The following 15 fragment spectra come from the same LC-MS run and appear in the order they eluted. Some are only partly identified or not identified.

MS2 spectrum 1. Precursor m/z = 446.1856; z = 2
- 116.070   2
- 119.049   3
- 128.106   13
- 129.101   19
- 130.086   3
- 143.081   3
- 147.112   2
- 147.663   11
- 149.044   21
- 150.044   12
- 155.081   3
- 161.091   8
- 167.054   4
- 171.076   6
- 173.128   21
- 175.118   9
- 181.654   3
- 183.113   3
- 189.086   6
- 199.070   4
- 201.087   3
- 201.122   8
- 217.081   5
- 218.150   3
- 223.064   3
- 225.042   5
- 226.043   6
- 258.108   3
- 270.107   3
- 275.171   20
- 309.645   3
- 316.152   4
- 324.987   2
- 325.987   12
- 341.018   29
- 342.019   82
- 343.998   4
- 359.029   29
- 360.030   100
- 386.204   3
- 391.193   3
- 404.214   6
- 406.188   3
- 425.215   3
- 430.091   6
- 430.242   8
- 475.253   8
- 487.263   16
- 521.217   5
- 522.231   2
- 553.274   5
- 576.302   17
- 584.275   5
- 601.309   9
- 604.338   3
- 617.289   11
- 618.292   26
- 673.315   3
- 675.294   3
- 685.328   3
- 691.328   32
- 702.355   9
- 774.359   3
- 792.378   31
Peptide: ESGPDC[Carbamidomethyl]AR - highly likely
Theoretical neutral mass: 890.3552 Da
Share of listed intensity explained: 5%
Protein: Nonaprenyl diphosphate synthase (grcC1, O06428)
Location: 258-265
Observed mass: 890.357 Da
Residues the ladder does not order: E1-S2, G3-P4, C6-A7
Assignments: y1 at 175.118 | a2 at 189.086 | b2 at 217.081 | y4 at 521.217 | b2-H2O at 199.070 | y6 at 675.294 | y3 at 406.188
Probable second peptide in the scan: VTDTAEGAK, charge 2, m/z 446.22; its peaks: y1 at 147.112 | b2 at 201.122 | y2 at 218.150 | y3 at 275.171 | b3 at 316.152 | y4 at 404.214 | y5 at 475.253 | y6 at 576.302 | y7 at 691.328 | y8 at 792.378

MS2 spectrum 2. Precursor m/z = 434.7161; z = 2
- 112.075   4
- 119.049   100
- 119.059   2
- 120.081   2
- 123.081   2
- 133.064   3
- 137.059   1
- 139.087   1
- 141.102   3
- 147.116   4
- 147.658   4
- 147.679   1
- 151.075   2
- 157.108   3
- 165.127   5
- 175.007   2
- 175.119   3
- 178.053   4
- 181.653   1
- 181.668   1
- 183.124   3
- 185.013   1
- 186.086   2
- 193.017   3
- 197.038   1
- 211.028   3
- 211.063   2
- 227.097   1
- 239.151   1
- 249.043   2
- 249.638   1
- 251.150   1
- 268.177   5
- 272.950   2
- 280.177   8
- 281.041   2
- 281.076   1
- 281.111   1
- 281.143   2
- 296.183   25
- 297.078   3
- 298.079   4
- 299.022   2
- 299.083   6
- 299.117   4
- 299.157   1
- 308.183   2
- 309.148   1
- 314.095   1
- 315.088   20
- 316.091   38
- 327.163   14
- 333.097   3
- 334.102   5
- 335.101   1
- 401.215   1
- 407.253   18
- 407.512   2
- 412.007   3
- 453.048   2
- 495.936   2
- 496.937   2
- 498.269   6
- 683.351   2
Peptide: ANGQPPER - highly likely
Theoretical neutral mass: 867.4199 Da
Share of listed intensity explained: 5%
Protein: Phenolphthiocerol/phthiocerol polyketide synthase subunit A (ppsA, P9WQE7)
Location: 1122-1129
Observed mass: 867.418 Da
Residues the ladder does not order: A1-N2, G3-Q4, P6-E7
Assignments: y4 at 498.269 | y1 at 175.119 | y1-H2O at 157.108 | y6 at 683.351 | b2 at 186.086 | y3 at 401.215 | y4++ at 249.638

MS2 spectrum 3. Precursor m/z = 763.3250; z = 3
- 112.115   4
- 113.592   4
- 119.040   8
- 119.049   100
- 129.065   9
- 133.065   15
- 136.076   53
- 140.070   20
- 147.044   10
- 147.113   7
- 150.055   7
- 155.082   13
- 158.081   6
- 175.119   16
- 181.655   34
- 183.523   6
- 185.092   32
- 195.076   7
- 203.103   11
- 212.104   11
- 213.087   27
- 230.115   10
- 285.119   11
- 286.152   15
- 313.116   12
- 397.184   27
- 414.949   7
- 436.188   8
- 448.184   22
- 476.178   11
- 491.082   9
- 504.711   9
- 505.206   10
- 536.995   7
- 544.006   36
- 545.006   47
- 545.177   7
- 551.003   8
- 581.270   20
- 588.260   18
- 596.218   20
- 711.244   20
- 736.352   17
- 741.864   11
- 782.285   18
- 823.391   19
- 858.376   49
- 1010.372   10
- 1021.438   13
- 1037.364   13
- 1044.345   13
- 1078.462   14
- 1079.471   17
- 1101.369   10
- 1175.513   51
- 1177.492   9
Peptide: [Gln->pyro-Glu]-QSGGYGPSPGGGQPGYGGYGEYGR - highly likely
Theoretical neutral mass: 2286.9566 Da
Share of listed intensity explained: 34%
Protein: FHA domain-containing protein FhaA (fhaA, P71590)
Location: 300-323
Observed mass: 2286.953 Da
Residues the ladder does not order: Q1-G4, G6-Q13, G17-Y19, G20-G23
Assignments: Imm-Y at 136.076 | y11 at 1175.513 | y8 at 858.376 | PGGGQ internal at 397.184 | a5 at 448.184 | y5 at 581.270 | y11++ at 588.260 | y10 isotope at 1079.471 | y1 at 175.119 | y10 at 1078.462 | y9 at 1021.438 | b4 at 313.116 | a4 at 285.119 | b5 at 476.178 | PGG internal at 212.104

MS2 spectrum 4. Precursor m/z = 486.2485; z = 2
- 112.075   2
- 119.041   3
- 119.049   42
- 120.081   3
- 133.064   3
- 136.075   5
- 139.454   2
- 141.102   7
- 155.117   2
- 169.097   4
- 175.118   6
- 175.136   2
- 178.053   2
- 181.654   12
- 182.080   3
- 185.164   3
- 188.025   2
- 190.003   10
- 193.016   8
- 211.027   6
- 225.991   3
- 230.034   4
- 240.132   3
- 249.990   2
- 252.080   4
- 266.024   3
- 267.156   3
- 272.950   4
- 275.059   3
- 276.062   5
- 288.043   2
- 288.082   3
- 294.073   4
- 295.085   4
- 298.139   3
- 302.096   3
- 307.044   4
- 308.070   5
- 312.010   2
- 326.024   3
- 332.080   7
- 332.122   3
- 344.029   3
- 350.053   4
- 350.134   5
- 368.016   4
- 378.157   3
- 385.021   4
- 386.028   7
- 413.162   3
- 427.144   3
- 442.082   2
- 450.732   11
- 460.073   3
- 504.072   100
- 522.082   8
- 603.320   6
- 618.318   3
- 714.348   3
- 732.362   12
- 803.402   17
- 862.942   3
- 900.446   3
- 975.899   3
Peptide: APAETQAQR - almost certain
Theoretical neutral mass: 970.4832 Da
Share of listed intensity explained: 18%
Protein: Heat shock protein Hsp (Heat-stress-induced ribosome-binding protein A) (hsp, O53673)
Location: 146-154
Observed mass: 970.482 Da
Residues the ladder does not order: T5-Q8
Assignments: y7 at 803.402 | y6 at 732.362 | y8++ at 450.732 | a2 at 141.102 | y5 at 603.320 | y1 at 175.118 | b2 at 169.097 | b3 at 240.132 | y8 at 900.446 | y6-H2O at 714.348

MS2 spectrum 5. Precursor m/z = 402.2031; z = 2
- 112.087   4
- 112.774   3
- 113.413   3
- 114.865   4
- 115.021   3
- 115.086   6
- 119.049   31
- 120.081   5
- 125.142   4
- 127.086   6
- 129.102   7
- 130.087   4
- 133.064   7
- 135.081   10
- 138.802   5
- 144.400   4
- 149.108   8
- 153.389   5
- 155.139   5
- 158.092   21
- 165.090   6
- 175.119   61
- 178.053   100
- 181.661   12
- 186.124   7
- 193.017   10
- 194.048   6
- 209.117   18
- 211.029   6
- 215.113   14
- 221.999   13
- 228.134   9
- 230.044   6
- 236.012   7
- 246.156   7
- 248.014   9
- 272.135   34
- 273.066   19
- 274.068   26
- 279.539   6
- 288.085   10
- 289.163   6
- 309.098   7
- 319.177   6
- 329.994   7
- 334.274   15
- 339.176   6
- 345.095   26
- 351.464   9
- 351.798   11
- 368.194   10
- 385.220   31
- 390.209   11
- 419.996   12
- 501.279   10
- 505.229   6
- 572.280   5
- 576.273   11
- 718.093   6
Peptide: QVANTDR - less likely or VQADAGSR - less likely
Observed mass: 802.392 Da
Assignments, taking the likeliest candidate: y1 at 175.119 | y2-H2O at 272.135 | y1-NH3 at 158.092 | y5 at 576.273 | b2 at 228.134 | y4 at 505.229 | Imm-R-NH3 at 112.087

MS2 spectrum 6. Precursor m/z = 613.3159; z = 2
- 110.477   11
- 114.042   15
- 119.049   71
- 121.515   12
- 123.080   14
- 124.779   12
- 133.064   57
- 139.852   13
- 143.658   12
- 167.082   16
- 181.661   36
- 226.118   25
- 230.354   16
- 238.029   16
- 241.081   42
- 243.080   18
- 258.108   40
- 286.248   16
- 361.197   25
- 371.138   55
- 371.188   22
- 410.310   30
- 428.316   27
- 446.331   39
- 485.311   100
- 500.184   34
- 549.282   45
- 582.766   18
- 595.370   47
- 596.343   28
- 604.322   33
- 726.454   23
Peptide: [Gln->pyro-Glu]-QMQELQPQIK - highly likely
Theoretical neutral mass: 1224.6173 Da
Share of listed intensity explained: 27%
Protein: Membrane protein insertase YidC (yidC, P9WIT5)
Location: 68-77
Observed mass: 1224.617 Da
Residues the ladder does not order: Q1-M2, L5-Q6, P7-K10
Assignments: y4 at 485.311 | b3 at 371.138 | b4 at 500.184 | y5-NH3 at 596.343 | y6 at 726.454 | b2 at 243.080

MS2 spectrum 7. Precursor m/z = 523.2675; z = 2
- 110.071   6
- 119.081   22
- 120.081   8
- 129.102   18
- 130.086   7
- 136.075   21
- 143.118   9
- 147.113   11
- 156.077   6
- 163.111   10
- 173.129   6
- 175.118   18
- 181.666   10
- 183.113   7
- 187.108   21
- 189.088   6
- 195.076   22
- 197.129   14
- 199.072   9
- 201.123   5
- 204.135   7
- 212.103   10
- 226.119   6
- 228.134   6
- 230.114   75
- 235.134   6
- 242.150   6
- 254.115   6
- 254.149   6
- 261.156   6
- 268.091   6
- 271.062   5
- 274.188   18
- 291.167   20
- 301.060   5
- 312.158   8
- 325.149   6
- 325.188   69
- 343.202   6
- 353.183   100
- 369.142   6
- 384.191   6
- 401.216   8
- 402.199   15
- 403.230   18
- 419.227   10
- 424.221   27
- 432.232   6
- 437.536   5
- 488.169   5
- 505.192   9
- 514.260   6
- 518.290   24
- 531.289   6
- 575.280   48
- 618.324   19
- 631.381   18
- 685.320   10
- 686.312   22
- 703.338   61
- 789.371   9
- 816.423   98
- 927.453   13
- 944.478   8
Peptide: TQIQGDEVR - almost certain
Theoretical neutral mass: 1044.5200 Da
Share of listed intensity explained: 46%
Protein: Nucleotide-binding protein Rv0566c (Rv0566c, P9WFK9)
Location: 124-132
Observed mass: 1044.520 Da
Residues the ladder does not order: G5-D6
Assignments: y7 at 816.423 | b2 at 230.114 | b3-H2O at 325.188 | y6 at 703.338 | y5 at 575.280 | y6-NH3 at 686.312 | y1 at 175.118 | y3 at 403.230 | y2 at 274.188 | y8-NH3 at 927.453 | y6-H2O at 685.320 | b2-H2O at 212.103 | y8 at 944.478 | b3 at 343.202 | QI internal at 242.150 | precursor-H2O++ at 514.260

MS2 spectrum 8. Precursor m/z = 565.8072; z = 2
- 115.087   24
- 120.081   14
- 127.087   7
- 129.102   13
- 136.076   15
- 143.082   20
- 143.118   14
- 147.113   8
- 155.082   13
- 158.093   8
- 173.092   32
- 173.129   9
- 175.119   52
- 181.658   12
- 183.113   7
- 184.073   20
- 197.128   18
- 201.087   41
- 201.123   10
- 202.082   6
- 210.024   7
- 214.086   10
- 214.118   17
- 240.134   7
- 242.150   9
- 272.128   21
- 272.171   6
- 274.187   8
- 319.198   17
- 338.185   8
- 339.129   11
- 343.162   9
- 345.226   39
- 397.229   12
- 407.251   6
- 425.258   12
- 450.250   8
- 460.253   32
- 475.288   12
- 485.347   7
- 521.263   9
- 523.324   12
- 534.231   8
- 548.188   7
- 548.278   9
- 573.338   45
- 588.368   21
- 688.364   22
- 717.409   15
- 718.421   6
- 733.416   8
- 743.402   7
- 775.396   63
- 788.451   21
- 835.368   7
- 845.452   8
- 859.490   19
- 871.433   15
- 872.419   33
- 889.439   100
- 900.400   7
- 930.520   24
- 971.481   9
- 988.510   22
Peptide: AEAAAELGVTAK - almost certain
Theoretical neutral mass: 1129.5979 Da
Share of listed intensity explained: 25%
Protein: Protein PafC (pafC, P9WIL9)
Location: 27-38
Observed mass: 1129.600 Da
Residues the ladder does not order: A1-E2, G8-V9, T10-A11
Assignments: b2 at 201.087 | a2 at 173.092 | y10 at 930.520 | y8 at 788.451 | y6 at 588.368 | b3 at 272.128 | y9 at 859.490 | AAA internal at 214.118 | y3 at 319.198 | y7 at 717.409 | y1-H2O at 129.102 | y5 at 475.288 | y2-NH3 at 201.123 | b4 at 343.162 | y1 at 147.113
Probable second peptide in the scan: AAVNSDIDAVR, charge 2, m/z 565.79; its peaks: b2 at 143.082 | y1 at 175.119 | b3 at 242.150 | y2 at 274.187 | y3 at 345.226 | y4 at 460.253 | y5 at 573.338 | y6 at 688.364 | y7 at 775.396 | y8 at 889.439 | y9 at 988.510

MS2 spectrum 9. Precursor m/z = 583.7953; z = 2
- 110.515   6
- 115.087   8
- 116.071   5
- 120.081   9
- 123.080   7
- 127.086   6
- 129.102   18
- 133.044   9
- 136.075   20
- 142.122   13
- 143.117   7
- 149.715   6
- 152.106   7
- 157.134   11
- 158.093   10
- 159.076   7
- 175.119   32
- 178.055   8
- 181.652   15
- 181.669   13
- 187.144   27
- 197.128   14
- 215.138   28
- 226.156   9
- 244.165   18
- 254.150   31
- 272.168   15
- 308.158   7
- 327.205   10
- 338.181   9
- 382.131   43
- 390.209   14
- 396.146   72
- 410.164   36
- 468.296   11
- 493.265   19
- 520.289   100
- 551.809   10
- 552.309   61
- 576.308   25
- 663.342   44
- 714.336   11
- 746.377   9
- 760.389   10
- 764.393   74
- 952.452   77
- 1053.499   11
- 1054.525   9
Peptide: LTGMTSSVASGR - almost certain
Theoretical neutral mass: 1165.5761 Da
Share of listed intensity explained: 41%
Protein: Mycoketide-CoA synthase (pks12, I6XD69)
Location: 174-185
Observed mass: 1165.576 Da
Residues the ladder does not order: G3-M4, S7-V8, A9-G11
Assignments: y10 at 952.452 | y8 at 764.393 | y7 at 663.342 | y1 at 175.119 | b3-H2O at 254.150 | b2 at 215.138 | a2 at 187.144 | y6 at 576.308 | a3 at 244.165 | b2-H2O at 197.128 | y4 at 390.209 | y11 at 1053.499 | y1-NH3 at 158.093 | y8-H2O at 746.377 | TG internal at 159.076

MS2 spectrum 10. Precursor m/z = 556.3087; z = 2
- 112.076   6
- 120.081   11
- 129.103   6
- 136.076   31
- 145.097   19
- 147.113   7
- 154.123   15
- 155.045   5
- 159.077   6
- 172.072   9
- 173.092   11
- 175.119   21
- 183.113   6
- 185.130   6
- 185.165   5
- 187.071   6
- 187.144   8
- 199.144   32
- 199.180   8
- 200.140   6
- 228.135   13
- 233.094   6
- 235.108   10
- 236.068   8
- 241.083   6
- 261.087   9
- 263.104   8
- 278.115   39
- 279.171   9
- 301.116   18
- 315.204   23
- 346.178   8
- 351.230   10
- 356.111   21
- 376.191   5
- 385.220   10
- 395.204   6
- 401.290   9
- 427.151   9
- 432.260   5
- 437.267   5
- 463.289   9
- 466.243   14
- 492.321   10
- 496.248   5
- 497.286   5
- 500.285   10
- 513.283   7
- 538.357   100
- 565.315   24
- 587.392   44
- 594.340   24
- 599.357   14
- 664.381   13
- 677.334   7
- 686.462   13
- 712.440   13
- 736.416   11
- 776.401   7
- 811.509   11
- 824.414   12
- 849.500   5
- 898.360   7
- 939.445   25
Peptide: NGEVLVGQPAK - highly likely
Theoretical neutral mass: 1110.6033 Da
Share of listed intensity explained: 15%
Protein: Chaperone protein DnaK (dnaK, P9WMJ9)
Location: 45-55
Observed mass: 1110.603 Da
Residues the ladder does not order: N1-G2, G7-Q8, P9-A10
Assignments: y3 at 315.204 | b3 at 301.116 | y6 at 599.357 | y7 at 712.440 | y8 at 811.509 | y5 at 500.285 | b2 at 172.072 | y1 at 147.113 | y2-H2O at 200.140 | y1-H2O at 129.103 | b2-NH3 at 155.045 | b5-NH3 at 496.248
Probable second peptide in the scan: TADC[Carbamidomethyl]VVAGYR, charge 2, m/z 556.26; its peaks: b2 at 173.092 | y1 at 175.119 | y3 at 395.204 | y4 at 466.243 | y5 at 565.315 | y6 at 664.381 | y7 at 824.414 | y8 at 939.445

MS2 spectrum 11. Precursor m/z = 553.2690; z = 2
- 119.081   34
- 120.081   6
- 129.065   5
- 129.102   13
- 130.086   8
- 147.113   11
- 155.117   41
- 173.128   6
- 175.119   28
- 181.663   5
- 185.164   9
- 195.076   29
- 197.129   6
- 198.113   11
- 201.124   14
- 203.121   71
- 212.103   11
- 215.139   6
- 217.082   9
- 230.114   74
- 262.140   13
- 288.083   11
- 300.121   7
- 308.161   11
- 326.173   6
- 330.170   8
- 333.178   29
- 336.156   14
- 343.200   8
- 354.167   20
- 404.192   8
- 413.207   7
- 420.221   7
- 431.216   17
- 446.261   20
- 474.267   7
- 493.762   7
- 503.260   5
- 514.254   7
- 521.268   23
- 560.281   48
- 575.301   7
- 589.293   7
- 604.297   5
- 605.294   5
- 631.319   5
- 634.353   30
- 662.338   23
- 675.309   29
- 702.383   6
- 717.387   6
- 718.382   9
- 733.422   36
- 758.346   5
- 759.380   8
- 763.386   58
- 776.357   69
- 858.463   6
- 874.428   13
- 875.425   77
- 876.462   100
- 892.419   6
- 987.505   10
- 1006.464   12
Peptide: VMVTDGVNDR - almost certain
Theoretical neutral mass: 1104.5234 Da
Share of listed intensity explained: 29%
Protein: Probable iron-sulfur-binding reductase (Rv0338c, O33268)
Location: 691-700
Observed mass: 1104.523 Da
Residues the ladder does not order: N8-D9
Assignments: y8 at 875.425 | a2 at 203.121 | y7 at 776.357 | y5 at 560.281 | y6 at 675.309 | y1 at 175.119 | y9 at 1006.464 | y3 at 404.192 | y7-H2O at 758.346 | y4 at 503.260
Probable second peptide in the scan: TQLTSEIADK, charge 2, m/z 553.29; its peaks: y1 at 147.113 | b2 at 230.114 | y2 at 262.140 | y3 at 333.178 | b3 at 343.200 | y4 at 446.261 | y6 at 662.338 | y7 at 763.386

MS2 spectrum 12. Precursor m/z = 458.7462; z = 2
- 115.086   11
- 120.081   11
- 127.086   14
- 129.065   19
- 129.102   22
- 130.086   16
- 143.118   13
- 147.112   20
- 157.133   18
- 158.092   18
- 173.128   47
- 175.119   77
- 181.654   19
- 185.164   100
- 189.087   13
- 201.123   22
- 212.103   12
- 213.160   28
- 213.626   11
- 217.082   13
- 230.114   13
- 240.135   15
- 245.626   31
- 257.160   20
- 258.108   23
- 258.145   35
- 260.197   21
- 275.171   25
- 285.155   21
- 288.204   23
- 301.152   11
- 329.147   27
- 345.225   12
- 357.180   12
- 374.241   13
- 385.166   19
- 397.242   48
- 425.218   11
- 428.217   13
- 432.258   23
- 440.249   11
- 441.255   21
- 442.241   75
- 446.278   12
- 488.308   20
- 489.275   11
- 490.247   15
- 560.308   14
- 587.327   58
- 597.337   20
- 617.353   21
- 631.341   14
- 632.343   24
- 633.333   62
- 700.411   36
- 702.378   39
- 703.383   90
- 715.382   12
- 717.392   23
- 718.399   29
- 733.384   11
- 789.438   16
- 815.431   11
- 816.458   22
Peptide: TDLGGQGIR - almost certain
Theoretical neutral mass: 915.4774 Da
Share of listed intensity explained: 16%
Protein: Possible electron transfer protein FdxB (fdxB, P71846)
Location: 382-390
Observed mass: 915.478 Da
Residues the ladder does not order: G4-Q6
Assignments: y1 at 175.119 | y6 at 587.327 | y7 at 700.411 | y2 at 288.204 | y1-NH3 at 158.092 | b2 at 217.082 | a2 at 189.087 | y3 at 345.225 | y8 at 815.431
Probable second peptide in the scan: VLAADAVQK, charge 2, m/z 457.77; its peaks: y1 at 147.112 | b2 at 213.160 | y2 at 275.171 | y3 at 374.241 | y5 at 560.308 | y6 at 631.341 | y7 at 702.378

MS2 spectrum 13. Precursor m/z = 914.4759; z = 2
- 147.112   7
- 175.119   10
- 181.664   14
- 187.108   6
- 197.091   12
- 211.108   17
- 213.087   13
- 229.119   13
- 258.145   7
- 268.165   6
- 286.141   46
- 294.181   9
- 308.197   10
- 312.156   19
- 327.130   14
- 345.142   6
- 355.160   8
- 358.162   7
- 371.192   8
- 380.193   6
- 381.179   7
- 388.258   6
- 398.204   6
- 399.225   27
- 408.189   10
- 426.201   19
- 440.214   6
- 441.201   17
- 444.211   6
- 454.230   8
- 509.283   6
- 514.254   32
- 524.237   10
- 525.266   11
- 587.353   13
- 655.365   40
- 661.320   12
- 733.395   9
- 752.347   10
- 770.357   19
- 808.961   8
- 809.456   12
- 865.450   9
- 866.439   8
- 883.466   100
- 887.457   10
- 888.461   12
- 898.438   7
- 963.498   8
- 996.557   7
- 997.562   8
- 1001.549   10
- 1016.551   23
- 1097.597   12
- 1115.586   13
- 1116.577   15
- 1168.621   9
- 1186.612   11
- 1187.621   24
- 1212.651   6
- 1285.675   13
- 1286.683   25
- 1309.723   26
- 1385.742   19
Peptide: EGASVVVADINADGAAAVAK - highly likely
Theoretical neutral mass: 1826.9374 Da
Share of listed intensity explained: 15%
Protein: Uncharacterized oxidoreductase Rv0769 (Rv0769, P9WGQ9)
Location: 27-46
Observed mass: 1826.937 Da
Residues the ladder does not order: E1-S4, D9-I10, N11-D13, G14-A16, A17-A19
Assignments: b5-H2O at 426.201 | b4-H2O at 327.130 | y12 at 1115.586 | y7 at 587.353 | y14 at 1285.675 | y13 at 1186.612 | b6-H2O at 525.266 | y10 at 887.457 | y16-H2O++ at 733.395 | y1 at 147.112 | y4 at 388.258 | b5 at 444.211 | b4 at 345.142

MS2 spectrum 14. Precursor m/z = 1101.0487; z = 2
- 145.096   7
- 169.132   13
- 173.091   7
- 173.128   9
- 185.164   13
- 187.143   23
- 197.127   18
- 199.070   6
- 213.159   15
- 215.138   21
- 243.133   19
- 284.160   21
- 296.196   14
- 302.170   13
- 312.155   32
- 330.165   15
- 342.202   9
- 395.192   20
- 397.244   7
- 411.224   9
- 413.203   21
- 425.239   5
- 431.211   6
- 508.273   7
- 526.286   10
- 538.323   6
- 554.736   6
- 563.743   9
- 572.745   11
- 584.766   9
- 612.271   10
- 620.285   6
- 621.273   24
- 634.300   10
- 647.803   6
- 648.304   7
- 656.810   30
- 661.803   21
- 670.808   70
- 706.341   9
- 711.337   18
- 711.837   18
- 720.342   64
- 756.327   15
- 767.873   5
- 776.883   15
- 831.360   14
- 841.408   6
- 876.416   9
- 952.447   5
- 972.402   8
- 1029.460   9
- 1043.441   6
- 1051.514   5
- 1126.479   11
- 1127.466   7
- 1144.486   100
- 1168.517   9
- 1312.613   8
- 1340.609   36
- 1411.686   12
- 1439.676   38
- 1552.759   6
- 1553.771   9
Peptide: TATDGNDRPTDPVVIESITIS - highly likely
Theoretical neutral mass: 2200.0859 Da
Share of listed intensity explained: 79%
Protein: Peptidyl-prolyl cis-trans isomerase A (ppiA, P9WHW3)
Location: 162-182
Observed mass: 2200.083 Da
Residues the ladder does not order: T1-A2, T3-R8, P9-T10, S17-S21
Assignments: b11 at 1144.486 | b13++ at 670.808 | b14++ at 720.342 | b14 at 1439.676 | b13 at 1340.609 | DPV internal at 312.155 | b12++ at 621.273 | IT-CO internal at 187.143 | TDPV internal at 413.203 | b13-H2O++ at 661.803 | IT internal at 215.138 | IE internal at 243.133 | b14-H2O++ isotope at 711.837 | b14-H2O++ at 711.337 | PV internal at 197.127 | b15++ at 776.883 | IES internal at 330.165 | VI internal at 213.159 | b8 at 831.360 | PVV internal at 296.196 | VI-CO internal at 185.164 | PV-CO internal at 169.132 | y3-H2O at 302.170 | a14 at 1411.686 | b11++ at 572.745 | b11-H2O at 1126.479 | b12-H2O++ at 612.271 | DPVV internal at 411.224 | VIE internal at 342.202 | b10 at 1029.460 | b11-H2O++ at 563.743 | b17-NH3++ at 876.416 | b15 isotope at 1553.771 | a13 at 1312.613 | b11-NH3 at 1127.466 | a2 at 145.096 | b2 at 173.091 | b15 at 1552.759 | b16++ at 841.408 | ESIT internal at 431.211 | PVVIE internal at 538.323 | b15-H2O++ at 767.873

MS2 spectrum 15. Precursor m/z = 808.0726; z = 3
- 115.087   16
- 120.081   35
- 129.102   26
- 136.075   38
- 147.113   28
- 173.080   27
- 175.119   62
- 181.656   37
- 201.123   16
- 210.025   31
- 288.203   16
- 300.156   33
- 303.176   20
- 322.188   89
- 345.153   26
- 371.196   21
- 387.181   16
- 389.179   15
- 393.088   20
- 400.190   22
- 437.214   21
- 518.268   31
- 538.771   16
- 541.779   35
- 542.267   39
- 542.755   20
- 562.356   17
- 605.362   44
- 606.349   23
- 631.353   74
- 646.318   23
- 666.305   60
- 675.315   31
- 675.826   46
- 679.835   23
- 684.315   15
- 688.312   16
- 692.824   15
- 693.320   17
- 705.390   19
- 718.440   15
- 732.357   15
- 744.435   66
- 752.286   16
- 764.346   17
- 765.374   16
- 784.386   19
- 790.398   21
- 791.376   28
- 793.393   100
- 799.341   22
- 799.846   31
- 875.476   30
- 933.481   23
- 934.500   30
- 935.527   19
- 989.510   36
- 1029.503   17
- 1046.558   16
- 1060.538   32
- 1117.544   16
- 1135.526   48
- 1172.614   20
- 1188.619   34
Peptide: SAGPPPVVDADEVGAANMILTNGAR - highly likely
Theoretical neutral mass: 2421.1958 Da
Share of listed intensity explained: 29%
Protein: Pup deamidase/depupylase (dop, P9WNU9)
Location: 67-91
Observed mass: 2421.196 Da
Residues the ladder does not order: S1-V8, D9-E12, G14-A16, T21-N22, G23-A24
Assignments: y16-NH3++ at 793.393 | y6 at 631.353 | y7 at 744.435 | y1 at 175.119 | b12 at 1135.526 | y9 at 989.510 | y12 at 1188.619 | y5 at 518.268 | y8 at 875.476 | y4-NH3 at 400.190 | y3 at 303.176 | b8 at 705.390

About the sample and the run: Sample: Mycobacterium tuberculosis H37Rv. enzyme=trypsin. MS/MS acquired on Orbitrap Eclipse.